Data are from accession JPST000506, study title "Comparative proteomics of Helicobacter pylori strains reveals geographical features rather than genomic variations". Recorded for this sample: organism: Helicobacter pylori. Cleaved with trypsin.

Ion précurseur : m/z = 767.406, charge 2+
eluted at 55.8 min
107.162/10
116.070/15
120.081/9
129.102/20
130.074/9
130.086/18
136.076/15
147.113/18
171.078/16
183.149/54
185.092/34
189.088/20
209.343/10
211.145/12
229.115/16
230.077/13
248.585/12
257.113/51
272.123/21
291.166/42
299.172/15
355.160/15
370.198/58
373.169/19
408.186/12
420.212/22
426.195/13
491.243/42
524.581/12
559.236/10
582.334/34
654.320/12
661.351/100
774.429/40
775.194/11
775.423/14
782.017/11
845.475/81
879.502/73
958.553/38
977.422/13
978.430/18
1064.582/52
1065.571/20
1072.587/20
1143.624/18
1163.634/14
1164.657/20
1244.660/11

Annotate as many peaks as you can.
y1 +K at 147.113 | y3 +SG at 291.166 | y4 +E at 420.212 | y5 +A at 491.243 | y7 +GL at 661.351 | y8 +I at 774.429 | y9 +A at 845.475 | y10 +L at 958.553 | y11 +N at 1072.587 | y12 +A at 1143.624 | y13 +T at 1244.660 | b2 +ST at 189.088 | y1-H2O at 129.102 | y1-NH3 at 130.086 | b2-H2O at 171.078 | b3-H2O at 272.123 | b4-H2O at 373.169 | b6-NH3 at 559.236 | int ANL at 299.172

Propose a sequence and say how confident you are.
  STTTANLAIGLAESGK	0.90

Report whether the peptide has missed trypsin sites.
None.